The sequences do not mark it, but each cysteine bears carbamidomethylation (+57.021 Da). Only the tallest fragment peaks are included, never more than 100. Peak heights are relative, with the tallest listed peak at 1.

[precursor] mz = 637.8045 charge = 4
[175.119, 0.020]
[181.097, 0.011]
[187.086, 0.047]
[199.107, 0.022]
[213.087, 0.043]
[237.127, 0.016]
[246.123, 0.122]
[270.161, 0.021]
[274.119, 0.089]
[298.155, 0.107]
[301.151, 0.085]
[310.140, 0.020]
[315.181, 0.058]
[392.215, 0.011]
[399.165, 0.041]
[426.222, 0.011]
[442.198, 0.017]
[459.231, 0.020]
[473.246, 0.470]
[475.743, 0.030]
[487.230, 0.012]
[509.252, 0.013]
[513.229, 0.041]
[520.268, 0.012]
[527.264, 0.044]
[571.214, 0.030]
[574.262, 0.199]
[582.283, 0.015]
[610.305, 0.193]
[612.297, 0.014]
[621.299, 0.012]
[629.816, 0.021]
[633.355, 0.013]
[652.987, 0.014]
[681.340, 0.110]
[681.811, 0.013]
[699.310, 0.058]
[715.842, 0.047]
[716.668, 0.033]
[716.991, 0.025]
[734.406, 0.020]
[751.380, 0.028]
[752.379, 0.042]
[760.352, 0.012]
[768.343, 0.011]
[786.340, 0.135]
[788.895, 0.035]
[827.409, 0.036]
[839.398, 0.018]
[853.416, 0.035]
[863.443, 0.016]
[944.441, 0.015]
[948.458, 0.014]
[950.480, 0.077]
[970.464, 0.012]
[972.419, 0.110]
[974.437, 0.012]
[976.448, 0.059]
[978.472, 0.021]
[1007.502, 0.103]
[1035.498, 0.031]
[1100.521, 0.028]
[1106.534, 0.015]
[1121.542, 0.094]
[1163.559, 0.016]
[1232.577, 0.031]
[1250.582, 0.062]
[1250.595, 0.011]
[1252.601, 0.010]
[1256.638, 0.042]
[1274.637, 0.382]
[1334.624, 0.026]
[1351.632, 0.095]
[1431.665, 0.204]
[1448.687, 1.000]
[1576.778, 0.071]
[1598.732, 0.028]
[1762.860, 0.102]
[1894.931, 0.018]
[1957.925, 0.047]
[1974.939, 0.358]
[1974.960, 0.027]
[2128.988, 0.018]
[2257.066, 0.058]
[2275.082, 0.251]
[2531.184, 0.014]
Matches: {"SWKGDPDWKPTENGPTAAHPNSR": 0.99}
Modifications: none; Bonds covered: 16 of 22; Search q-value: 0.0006; Organism: Nematostella vectensis; Residues whose order the peaks leave open: S1-W2, K3-G4, P6-D7, P15-T16, P20-S22
Peaks accounted for:
ion	m/z
y1	175.119
internal-PT-H2O	181.097
internal-PT	199.107
internal-DP	213.087
y4²⁺	237.127
a2	246.123
b2	274.119
internal-KGD	301.151
internal-WK	315.181
internal-PDW	399.165
b4	459.231
y4	473.246
y9²⁺	475.743
internal-WKGD	487.230
internal-PDWK	527.264
b5	574.262
y5	610.305
y6	681.340
y14-H2O²⁺	715.842
y7	752.379
b7	786.340
y15²⁺	788.895
y9	950.480
b8	972.419
y10	1007.502
b9	1100.521
y11	1121.542
y12-H2O	1232.577
y12	1250.582
y13	1351.632
y14-NH3	1431.665
y14	1448.687
y15	1576.778
b14	1598.732
y16	1762.860
y18-NH3	1957.925
y18	1974.939
y20-H2O	2128.988
y21-H2O	2257.066
y21	2275.082

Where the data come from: Biological source: Nematostella vectensis. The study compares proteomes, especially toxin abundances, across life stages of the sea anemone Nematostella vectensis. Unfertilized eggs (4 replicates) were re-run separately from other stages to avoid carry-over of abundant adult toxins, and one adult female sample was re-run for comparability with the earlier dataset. The peptides result from digestion with trypsin. Mass spectrometer used: Q Exactive. Fragment m/z values are singly charged equivalents where a charge could be assigned, and as recorded otherwise.